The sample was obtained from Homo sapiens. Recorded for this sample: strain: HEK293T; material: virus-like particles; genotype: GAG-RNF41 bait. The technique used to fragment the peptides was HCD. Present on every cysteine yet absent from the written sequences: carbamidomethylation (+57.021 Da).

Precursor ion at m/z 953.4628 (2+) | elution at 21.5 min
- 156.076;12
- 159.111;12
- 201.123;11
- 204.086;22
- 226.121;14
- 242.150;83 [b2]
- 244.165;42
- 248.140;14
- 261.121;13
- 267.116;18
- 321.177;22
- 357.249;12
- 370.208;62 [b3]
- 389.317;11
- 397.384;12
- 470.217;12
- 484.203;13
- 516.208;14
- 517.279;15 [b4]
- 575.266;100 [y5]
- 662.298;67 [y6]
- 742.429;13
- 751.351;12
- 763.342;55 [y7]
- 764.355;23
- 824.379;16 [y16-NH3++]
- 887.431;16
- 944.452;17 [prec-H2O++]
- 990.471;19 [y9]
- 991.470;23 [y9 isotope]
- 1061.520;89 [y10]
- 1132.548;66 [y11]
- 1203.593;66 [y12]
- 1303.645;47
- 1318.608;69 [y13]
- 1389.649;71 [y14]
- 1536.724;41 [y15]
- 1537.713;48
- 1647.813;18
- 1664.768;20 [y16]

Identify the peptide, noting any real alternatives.
IQQFADAAANLTSPDSEK
Certainty: 99%
Next best: none

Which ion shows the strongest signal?
The peak at m/z 575.266 is assigned to y5, which represents the last 5 residues (PDSEK), charge 1+.

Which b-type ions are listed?
b2, b3 and b4.